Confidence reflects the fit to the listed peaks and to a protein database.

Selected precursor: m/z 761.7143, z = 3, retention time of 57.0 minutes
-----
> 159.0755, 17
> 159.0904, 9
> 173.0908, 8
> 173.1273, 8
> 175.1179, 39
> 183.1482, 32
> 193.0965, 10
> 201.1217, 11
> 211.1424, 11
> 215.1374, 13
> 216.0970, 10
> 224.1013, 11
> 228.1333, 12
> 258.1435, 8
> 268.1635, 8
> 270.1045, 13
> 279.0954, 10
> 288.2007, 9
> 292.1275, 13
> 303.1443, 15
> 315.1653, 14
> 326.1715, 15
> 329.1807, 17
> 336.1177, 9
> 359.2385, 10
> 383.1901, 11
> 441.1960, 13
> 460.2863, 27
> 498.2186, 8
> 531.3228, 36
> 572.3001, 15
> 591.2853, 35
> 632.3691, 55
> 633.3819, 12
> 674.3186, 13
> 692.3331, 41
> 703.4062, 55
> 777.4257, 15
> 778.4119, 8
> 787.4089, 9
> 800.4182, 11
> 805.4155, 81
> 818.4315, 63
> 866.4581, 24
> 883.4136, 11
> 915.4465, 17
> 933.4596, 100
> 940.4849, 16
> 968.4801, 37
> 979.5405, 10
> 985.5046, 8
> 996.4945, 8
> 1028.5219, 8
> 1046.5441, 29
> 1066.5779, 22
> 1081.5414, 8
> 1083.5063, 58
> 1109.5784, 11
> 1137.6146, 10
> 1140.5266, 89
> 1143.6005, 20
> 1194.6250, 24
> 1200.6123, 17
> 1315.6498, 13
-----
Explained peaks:
- 173.0908: AT internal
- 175.1179: y1
- 183.1482: PL-CO internal
- 193.0965: a1
- 211.1424: PL internal
- 215.1374: TL internal
- 268.1635: GPL internal
- 279.0954: YD internal
- 288.2007: y2
- 326.1715: PLD internal
- 336.1177: YDG internal
- 359.2385: y3
- 383.1901: DGPL internal
- 441.1960: PLDD internal
- 460.2863: y4
- 531.3228: y5
- 572.3001: y11 2+
- 591.2853: b4
- 632.3691: y6
- 674.3186: b5-H2O
- 692.3331: b5
- 703.4062: y7
- 777.4257: a6
- 787.4089: b6-H2O
- 800.4182: y8-H2O
- 805.4155: b6
- 818.4315: y8
- 915.4465: y9-H2O
- 933.4596: y9
- 940.4849: a7
- 968.4801: b7
- 1046.5441: y10
- 1083.5063: b8
- 1140.5266: b9
- 1143.6005: y11
- 1200.6123: y12
- 1315.6498: y13
Best match: [Carbamidomethyl]-YRVDTLYDGPLDDATATAIR
Estimated confidence: 45%
Other contenders: YRVD[Carbamidomethyl]TLYDGPLDDATATAIR, 30%
Neutral mass: 2282.121 Da

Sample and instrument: Organism of origin: Phaeodactylum tricornutum. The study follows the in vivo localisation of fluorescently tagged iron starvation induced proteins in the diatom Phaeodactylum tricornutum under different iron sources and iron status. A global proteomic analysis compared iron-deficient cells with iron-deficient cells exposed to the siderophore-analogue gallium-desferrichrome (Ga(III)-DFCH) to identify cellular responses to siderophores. Sample details: material: cells. Proteins were subjected to digestion with trypsin. Instrument = Q Exactive Plus.